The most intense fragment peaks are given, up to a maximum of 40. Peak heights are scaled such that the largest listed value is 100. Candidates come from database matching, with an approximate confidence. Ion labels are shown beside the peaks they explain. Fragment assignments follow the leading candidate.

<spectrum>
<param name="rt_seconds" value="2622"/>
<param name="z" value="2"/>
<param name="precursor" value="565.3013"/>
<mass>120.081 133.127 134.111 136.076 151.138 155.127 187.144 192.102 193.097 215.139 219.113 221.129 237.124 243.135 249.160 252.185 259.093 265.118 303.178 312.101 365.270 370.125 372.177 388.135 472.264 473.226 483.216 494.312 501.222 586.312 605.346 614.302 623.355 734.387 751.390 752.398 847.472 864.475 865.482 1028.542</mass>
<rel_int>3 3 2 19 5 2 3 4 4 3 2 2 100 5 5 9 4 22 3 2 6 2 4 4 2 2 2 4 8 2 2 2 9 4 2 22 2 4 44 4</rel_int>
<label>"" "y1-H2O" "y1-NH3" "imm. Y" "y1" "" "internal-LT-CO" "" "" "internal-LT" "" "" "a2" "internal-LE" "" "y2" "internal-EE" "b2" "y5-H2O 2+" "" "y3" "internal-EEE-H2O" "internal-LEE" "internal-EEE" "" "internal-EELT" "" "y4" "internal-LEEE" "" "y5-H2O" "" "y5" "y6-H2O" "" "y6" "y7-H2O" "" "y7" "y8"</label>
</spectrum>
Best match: TYLEEELTK[+4.0251]
Confidence: 0.99
Modifications: a SILAC label on K9
Mass error: +2.5 ppm
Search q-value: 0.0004
Observed mass: 1128.588 Da
Residues the ladder does not order: none

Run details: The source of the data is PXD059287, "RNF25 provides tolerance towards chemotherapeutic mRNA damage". Derived from Homo sapiens. Sample details: strain: HAP1; material: cells; dose: 5 µM; time: 4 hours; extract: diGly (ubiquitin remnant) peptide enrichment. Proteolysis was carried out with trypsin. MS2 spectra: HCD, acquired on Q Exactive Plus.